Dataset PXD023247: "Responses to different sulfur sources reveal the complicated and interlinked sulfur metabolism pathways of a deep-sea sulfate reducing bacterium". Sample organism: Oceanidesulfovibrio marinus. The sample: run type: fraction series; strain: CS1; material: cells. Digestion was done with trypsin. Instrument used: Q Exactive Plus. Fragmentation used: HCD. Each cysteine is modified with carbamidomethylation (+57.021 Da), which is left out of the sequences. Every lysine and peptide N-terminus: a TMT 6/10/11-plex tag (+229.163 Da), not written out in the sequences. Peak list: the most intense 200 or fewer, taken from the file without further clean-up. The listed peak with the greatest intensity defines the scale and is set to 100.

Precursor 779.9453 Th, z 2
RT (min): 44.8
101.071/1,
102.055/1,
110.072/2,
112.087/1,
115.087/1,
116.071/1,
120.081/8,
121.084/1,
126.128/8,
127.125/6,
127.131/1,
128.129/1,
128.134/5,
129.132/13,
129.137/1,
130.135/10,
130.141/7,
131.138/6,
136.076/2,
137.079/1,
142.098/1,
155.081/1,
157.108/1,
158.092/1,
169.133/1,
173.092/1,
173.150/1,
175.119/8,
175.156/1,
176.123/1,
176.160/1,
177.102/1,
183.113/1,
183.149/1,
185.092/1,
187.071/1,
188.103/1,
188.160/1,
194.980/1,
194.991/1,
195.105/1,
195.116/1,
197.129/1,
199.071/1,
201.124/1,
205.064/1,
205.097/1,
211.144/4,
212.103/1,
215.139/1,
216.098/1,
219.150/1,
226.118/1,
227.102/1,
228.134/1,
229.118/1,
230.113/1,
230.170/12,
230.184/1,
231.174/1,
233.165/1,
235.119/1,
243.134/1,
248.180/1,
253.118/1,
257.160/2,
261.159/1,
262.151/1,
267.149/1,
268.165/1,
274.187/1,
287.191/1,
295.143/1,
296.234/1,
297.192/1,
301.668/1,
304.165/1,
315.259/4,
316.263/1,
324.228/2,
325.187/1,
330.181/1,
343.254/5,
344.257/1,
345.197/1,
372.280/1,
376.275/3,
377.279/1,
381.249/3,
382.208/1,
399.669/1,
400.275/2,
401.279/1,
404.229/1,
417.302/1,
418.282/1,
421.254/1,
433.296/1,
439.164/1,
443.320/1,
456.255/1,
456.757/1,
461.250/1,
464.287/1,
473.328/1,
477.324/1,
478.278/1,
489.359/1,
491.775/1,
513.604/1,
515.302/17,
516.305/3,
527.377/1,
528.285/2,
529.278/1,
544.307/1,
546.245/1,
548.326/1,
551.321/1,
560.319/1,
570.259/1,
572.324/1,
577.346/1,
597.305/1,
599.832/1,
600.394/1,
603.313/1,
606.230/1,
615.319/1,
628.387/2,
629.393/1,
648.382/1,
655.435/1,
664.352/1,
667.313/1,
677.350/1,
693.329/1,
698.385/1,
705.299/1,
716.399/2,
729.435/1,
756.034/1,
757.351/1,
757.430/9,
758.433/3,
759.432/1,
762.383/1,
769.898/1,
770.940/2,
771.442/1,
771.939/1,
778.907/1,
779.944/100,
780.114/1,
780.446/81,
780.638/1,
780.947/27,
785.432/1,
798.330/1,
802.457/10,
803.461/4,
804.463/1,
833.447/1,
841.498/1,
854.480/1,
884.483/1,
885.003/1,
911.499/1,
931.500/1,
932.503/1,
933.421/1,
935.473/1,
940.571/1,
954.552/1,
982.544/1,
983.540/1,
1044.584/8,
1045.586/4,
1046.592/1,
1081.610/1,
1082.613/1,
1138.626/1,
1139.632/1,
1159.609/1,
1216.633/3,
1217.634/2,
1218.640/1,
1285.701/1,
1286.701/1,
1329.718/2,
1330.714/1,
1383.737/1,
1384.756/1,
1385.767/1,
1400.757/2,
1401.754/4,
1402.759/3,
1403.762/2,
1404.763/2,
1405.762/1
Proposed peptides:
#1 LGDIEPGAVGFVR 0.99
Formula: C68[13C]4H116N17[15N]O20; Error: +2.7 ppm; Matched intensity: 82%; Precursor neutral mass: 1557.876 Da; Residues whose order the peaks leave open: none
Interpreted peaks:
- 102.055: imm(E)
- 112.087: imm(R-17)
- 120.081: imm(F)
- 121.084: imm(F)+i
- 126.128: reporter
- 127.125: reporter
- 127.131: reporter
- 128.129: reporter
- 128.134: reporter
- 129.132: reporter
- 129.137: reporter
- 130.135: reporter
- 130.141: reporter
- 131.138: reporter
- 155.081: internal PG
- 157.108: y1-18
- 158.092: y1-17
- 175.119: y1
- 176.123: y1+i
- 177.102: internal GF-28
- 201.124: internal DI-28
- 205.097: internal GF
- 215.139: internal IE-28
- 226.118: internal PGA
- 227.102: internal EP
- 228.134: internal GAV
- 229.118: internal DI
- 230.170: whole tag
- 231.174: whole tag+i
- 243.134: internal IE
- 257.160: y2-17
- 274.187: y2
- 304.165: internal VGF
- 315.259: a1
- 316.263: a1+i
- 325.187: internal PGAV
- 343.254: b1
- 344.257: b1+i
- 372.280: a2
- 382.208: internal PGAVG
- 400.275: b2
- 401.279: b2+i
- 404.229: y3-17
- 421.254: y3
- 461.250: y4-17
- 478.278: y4
- 515.302: b3
- 516.305: b3+i
- 529.278: internal PGAVGF
- 560.319: y5-17
- 577.346: y5
- 600.394: a4
- 628.387: b4
- 629.393: b4+i
- 648.382: y6
- 729.435: a5
- 757.430: b5
- 758.433: b5+i
- 759.432: b5+2i
- 770.940: precursor-18(2+)
- 771.442: precursor-18(2+)+i
- 771.939: precursor-18(2+)+2i
- 779.944: precursor(2+)
- 780.446: precursor(2+)+i
- 780.947: precursor(2+)+2i
- 785.432: y8-17
- 802.457: y8
- 803.461: y8+i
- 804.463: y8+2i
- 854.480: b6
- 911.499: b7
- 931.500: y9
- 932.503: y9+i
- 954.552: a8
- 982.544: b8
- 983.540: b8+i
- 1044.584: y10
- 1045.586: y10+i
- 1046.592: y10+2i
- 1081.610: b9
- 1082.613: b9+i
- 1138.626: b10
- 1139.632: b10+i
- 1159.609: y11
- 1216.633: y12
- 1217.634: y12+i
- 1218.640: y12+2i
- 1285.701: b11
- 1286.701: b11+i
- 1384.756: b12
- 1385.767: b12+i